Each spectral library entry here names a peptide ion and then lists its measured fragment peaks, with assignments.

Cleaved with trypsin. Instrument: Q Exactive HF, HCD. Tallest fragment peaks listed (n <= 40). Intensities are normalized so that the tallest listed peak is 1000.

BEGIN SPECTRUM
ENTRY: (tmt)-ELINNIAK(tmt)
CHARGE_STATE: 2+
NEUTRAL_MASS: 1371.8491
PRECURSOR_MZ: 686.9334
230.17/1000 intact tag
359.21/595 b1
472.30/394 b2
301.21/375
485.33/293
414.29/290
376.28/272 y1
447.31/272 y2
331.22/217 a1
813.47/149 b5
585.38/140 b3
273.21/132
556.37/122
444.30/108 a2
699.42/98 b4
173.15/91
788.48/84 y5
386.30/73
186.15/73
560.40/68 y3
188.16/63
926.55/62 b6
674.44/61 y4
175.12/57
557.39/55 a3
176.16/54
248.18/52
400.28/48
229.17/46
574.38/45
342.18/43 int(INN)
1218.74/42
678.42/41 prec-NH3++
785.47/40 a5
401.24/35
513.36/34
229.09/32 int(NN)
901.57/31 y6
228.13/31 int(IN)
1217.74/30
END SPECTRUM
Estimated confidence: 0.99

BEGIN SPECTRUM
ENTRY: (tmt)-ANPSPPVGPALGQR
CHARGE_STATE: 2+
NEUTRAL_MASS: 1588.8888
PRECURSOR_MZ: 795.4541
230.17/1000 intact tag
415.25/523 b2
301.21/473 b1
273.21/312 a1
387.26/219 a2
991.57/214 y10
599.34/163 b4
175.12/142 y1
571.34/104 a4
188.16/103
176.16/83
894.52/77 y9
376.28/75
1175.65/75 y12
512.30/70 b3
370.23/68
186.15/58
581.32/54 b4-H2O
698.39/53 y7
186.09/52 int(GQ)
317.20/50
173.15/50
226.12/48 int(GPA)
158.09/48 y1-NH3
294.18/45 int(PPV)
248.18/43
351.20/43 int(PPVG)
610.38/41
974.54/41 y10-NH3
359.21/39
496.29/39 y10++
195.08/38
641.37/37 y6
212.10/37 int(NP)
604.38/36
491.30/35
169.13/34
326.15/33
949.53/31 b8
115.09/30
END SPECTRUM
Estimated confidence: 0.99